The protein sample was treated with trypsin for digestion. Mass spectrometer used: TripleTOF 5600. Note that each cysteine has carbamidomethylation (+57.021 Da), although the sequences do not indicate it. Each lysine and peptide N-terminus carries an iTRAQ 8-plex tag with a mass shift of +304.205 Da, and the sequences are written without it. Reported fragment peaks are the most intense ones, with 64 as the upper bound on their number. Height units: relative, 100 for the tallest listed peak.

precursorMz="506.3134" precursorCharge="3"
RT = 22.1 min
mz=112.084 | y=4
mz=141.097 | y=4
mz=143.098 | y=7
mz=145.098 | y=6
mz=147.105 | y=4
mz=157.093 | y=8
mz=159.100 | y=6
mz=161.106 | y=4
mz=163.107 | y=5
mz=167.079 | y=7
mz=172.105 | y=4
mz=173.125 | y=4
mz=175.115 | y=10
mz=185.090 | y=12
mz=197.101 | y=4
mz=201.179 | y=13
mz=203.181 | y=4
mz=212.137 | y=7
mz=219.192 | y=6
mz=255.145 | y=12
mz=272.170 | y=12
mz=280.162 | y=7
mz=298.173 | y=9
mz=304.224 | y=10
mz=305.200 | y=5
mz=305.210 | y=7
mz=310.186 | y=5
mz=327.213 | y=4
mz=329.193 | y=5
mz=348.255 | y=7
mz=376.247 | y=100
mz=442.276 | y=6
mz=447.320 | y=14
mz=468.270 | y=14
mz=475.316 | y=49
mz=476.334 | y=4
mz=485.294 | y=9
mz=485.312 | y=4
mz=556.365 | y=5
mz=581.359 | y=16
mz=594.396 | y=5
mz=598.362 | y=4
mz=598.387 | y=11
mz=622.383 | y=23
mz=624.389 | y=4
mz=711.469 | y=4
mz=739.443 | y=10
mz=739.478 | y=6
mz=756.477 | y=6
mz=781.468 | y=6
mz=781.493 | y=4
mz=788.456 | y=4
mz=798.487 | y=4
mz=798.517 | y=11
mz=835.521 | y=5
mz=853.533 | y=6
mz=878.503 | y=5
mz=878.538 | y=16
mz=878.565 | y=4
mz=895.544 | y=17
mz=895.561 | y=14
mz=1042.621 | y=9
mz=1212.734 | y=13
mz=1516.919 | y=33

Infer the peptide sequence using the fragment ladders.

The neutral mass calculated from the precursor m/z 506.3134 and charge 3+ is 1515.918 Da.

y series, C-terminal end first, starting from the mass of water plus a proton (19.018):
y2 272.170: +253.152 = a gap (could be P + R, in either order)
y4 485.294: +213.124 = a gap (could be G + R, or N + V, in either order)
y6 711.469: +226.175 = a mass that would fit L/I + L/I
y7 798.487: +87.018 = S
y8 895.544: +97.057 = P
y9 1042.621: +147.077 = F
What remains between the final y ion and the whole peptide (MH+)? 474.30 = a gap (could be A + V, or G + L/I, after taking off the terminal +304.21, in either order)

b series, read from the N-terminus, beginning at a proton (1.007):
b1 376.247: +375.240 = A with the terminal +304.21
b2 475.316: +99.069 = V
b3 622.383: +147.067 = F

Together the steps give AVFPS(226.175 Da)(213.124 Da)(253.152 Da), with each open stretch written as its mass.

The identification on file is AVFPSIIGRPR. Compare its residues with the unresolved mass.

226.175 = II (calculated 226.168)
213.124 = GR (calculated 213.123)
253.152 = PR (calculated 253.154)
The whole peptide comes to 1515.919 Da, against 1515.918 measured.

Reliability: very high
Assigned peaks:
167.079 → PS-H2O internal
185.090 → PS internal
255.145 → y2-NH3+
272.170 → y2+
280.162 → PSI-H2O internal
298.173 → PSI internal
305.210 → cleaved tag
327.213 → IGR internal
348.255 → a1+
376.247 → b1+
447.320 → a2+
468.270 → y4-NH3+
475.316 → b2+
485.294 → y4+
581.359 → y5-NH3+
594.396 → a3+
622.383 → b3+
711.469 → y6+
781.468 → y7-NH3+
788.456 → b5-H2O+
798.487 → y7+
895.544 → y8+
1042.621 → y9+
1516.919 → parent+